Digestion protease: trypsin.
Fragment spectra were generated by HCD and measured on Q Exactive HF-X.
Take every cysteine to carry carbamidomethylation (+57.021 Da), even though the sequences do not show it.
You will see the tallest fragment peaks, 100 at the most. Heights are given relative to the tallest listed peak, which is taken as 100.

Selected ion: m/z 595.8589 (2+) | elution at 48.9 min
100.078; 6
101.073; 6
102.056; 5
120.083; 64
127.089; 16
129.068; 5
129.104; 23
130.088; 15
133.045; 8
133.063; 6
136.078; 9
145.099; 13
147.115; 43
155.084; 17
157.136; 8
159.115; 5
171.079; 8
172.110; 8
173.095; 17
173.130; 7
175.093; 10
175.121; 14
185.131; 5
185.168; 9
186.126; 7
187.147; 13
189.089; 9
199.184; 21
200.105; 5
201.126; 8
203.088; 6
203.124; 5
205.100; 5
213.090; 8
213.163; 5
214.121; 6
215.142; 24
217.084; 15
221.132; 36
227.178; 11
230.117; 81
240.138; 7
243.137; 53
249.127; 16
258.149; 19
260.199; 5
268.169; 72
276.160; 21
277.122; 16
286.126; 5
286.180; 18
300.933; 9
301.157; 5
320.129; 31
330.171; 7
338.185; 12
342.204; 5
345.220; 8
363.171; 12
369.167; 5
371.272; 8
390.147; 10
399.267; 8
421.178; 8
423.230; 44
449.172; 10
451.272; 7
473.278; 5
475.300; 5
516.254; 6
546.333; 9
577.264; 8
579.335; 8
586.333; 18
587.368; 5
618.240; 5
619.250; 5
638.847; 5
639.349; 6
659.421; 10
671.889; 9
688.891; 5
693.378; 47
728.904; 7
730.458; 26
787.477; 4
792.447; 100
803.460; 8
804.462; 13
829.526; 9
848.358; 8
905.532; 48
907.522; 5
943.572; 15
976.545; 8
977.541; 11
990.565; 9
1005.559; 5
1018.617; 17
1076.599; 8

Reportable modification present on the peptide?
None.

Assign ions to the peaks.
101.073 = immonium Q, 136.078 = immonium Y, 145.099 = a2, 155.084 = b2-H2O, 173.095 = b2, 175.121 = y1, 268.169 = b3-H2O, 286.180 = b3, 338.185 = y2, 371.272 = a4, 399.267 = b4, 451.272 = y3, 579.335 = y4, 693.378 = y5, 792.447 = y6, 905.532 = y7, 1018.617 = y8

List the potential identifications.
ATLIVNQLYR
P(correct): 0.99
Also possible: -

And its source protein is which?
Uncharacterized protein (BTBSAS_10152, A0A2X0QBR7, Brochothrix thermosphacta), residues 48 to 57; the same sequence is also encoded elsewhere (other genes: 1).

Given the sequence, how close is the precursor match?
The calculated m/z equals 595.8482; accordingly, the error equals +17.9 ppm.

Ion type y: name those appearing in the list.
y1, y2, y3, y4, y5, y6, y7 and y8.